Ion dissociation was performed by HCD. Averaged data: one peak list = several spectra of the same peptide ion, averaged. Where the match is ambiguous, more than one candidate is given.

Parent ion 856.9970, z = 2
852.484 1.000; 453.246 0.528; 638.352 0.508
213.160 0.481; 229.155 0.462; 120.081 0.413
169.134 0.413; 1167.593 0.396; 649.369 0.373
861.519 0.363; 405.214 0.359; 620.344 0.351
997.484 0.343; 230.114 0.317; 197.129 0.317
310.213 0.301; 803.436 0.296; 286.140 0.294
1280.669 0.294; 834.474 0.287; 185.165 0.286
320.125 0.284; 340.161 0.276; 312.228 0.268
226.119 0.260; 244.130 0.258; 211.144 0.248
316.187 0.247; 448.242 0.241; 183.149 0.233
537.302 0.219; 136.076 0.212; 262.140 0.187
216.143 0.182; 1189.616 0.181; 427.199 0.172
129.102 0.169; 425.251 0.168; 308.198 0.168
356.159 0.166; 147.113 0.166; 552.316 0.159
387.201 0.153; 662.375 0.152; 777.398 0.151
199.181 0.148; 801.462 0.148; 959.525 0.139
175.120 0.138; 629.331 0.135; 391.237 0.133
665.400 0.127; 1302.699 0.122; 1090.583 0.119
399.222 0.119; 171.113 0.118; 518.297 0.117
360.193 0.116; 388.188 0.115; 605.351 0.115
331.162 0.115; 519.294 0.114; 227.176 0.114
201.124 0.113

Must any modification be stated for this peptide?
None to report.

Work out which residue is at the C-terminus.
Lysine, K.

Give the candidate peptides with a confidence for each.
LVVVITEGVPTLDMVK (high)

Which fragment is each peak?
  129.102 y1-H2O+
  147.113 y1+
  185.165 a2+
  213.160 b2+
  229.155 y2-NH3+
  312.228 b3+
  360.193 y3-NH3+
  803.436 y7+
  959.525 y9+
  1189.616 y11+
  1302.699 y12+

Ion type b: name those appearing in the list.
b2 and b3.